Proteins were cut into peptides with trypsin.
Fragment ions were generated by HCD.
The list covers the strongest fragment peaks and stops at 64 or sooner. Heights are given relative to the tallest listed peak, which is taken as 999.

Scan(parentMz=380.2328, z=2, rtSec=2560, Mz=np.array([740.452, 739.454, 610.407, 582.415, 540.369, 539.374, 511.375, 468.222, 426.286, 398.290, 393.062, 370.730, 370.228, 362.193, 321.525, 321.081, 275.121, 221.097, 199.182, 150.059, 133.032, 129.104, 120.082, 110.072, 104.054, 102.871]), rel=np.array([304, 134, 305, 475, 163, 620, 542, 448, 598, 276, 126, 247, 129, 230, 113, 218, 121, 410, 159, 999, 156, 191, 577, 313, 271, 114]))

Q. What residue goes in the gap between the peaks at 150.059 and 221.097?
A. A difference of 71.038 is observed; it matches alanine (A), residue mass 71.037.

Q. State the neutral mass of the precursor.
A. 758.451 Da. Working: subtract the proton mass 1.00728 from the m/z, then multiply by 2.

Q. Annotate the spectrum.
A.
m/z 150.06: y1
m/z 221.10: y2
m/z 426.29: b4
m/z 539.37: b5
m/z 610.41: b6
m/z 398.29: a4
m/z 511.38: a5
m/z 582.42: a6
m/z 104.05: immonium M

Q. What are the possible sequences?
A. RLGVIAM - very likely, 85%

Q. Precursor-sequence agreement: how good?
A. Compared with the calculated m/z (380.2309), the error amounts to +5.0 ppm.

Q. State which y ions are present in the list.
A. y1 and y2.

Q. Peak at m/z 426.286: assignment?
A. The peak at m/z 426.286 is assigned to b4, which represents the first 4 residues (RLGV), charge 1+.

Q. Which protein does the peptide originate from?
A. Acetyl-CoA hydrolase (ACH1, P32316), residues 362 to 368.